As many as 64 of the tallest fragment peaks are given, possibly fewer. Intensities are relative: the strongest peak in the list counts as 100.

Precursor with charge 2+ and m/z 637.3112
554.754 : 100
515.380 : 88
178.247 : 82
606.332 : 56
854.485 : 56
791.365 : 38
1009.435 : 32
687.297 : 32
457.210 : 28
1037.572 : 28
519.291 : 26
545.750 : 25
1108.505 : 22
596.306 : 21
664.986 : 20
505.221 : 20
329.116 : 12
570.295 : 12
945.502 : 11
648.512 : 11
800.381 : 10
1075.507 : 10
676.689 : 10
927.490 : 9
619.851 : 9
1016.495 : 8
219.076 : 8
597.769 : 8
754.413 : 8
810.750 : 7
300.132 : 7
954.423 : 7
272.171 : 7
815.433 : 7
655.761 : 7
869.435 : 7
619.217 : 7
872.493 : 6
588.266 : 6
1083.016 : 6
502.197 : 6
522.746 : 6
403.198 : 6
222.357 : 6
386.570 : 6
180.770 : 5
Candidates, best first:
* QEFDLALKM[+15.9949]Y 0.99
Modifications: oxidation on M9
Formula: C58H88N12O18S
Monoisotopic mass: 1272.6060 Da
Error: +1.4 ppm
Explained intensity: 17%
Bonds covered: 6 of 9
Protein's organism: Homo sapiens
Peak labels:
329.116: y2
457.210: y3
570.295: y4
754.413: y6
869.435: y7
1016.495: y8
945.502: b8
502.197: b4-H2O
687.297: b6-NH3
800.381: b7-NH3
927.490: b8-H2O
1075.507: b9-NH3

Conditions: The sample originates from Homo sapiens. Experimental condition: material: CD34-enriched hematopoietic progenitor cells from mobilized blood; clinical group: benign (no hematological malignancy); extract: HLA class I peptides (W6/32 immunoaffinity); method: nano-LC-MS/MS, Orbitrap Fusion Lumos, CID, positive. The peptides were measured without protease digestion. The data were collected using CID fragmentation.